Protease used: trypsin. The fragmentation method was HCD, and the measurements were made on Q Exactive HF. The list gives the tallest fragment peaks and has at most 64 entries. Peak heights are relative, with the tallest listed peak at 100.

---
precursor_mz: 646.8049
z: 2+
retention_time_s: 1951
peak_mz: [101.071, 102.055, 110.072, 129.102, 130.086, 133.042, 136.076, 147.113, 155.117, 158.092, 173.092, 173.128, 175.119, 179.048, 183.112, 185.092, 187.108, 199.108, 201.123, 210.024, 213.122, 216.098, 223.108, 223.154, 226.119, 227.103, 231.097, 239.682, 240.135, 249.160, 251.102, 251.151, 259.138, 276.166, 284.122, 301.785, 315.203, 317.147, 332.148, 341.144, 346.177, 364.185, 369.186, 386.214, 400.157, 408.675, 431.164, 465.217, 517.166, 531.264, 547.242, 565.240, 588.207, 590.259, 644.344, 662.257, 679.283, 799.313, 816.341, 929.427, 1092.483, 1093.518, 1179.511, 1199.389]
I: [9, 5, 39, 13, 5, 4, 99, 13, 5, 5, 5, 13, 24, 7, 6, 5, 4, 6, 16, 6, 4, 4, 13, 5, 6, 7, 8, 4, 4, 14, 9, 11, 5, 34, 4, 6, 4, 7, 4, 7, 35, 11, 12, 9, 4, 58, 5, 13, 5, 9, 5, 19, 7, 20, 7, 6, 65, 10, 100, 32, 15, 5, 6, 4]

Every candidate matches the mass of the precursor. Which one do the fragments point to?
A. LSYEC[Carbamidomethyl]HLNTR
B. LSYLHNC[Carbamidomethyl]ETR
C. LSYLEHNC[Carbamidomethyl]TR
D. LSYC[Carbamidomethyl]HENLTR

Selected: B, LSYLHNC[Carbamidomethyl]ETR.

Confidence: very high
Assignments: 175.119 (y1) | 276.166 (y2) | 565.240 (y4) | 679.283 (y5) | 816.341 (y6) | 408.675 (y6++) | 929.427 (y7) | 465.217 (y7++) | 1092.483 (y8) | 1179.511 (y9) | 590.259 (y9++) | 201.123 (b2) | 364.185 (b3) | 158.092 (y1-NH3) | 259.138 (y2-NH3) | 662.257 (y5-NH3) | 799.313 (y6-NH3) | 400.157 (y6-NH3++) | 183.112 (b2-H2O) | 346.177 (b3-H2O) | 173.128 (a2) | 223.108 (int SY-CO) | 223.154 (int LH-CO) | 231.097 (int ET) | 251.102 (int SY) | 251.151 (int LH) | 102.055 (E immonium) | 110.072 (H immonium) | 133.042 (C(cam) immonium) | 136.076 (Y immonium)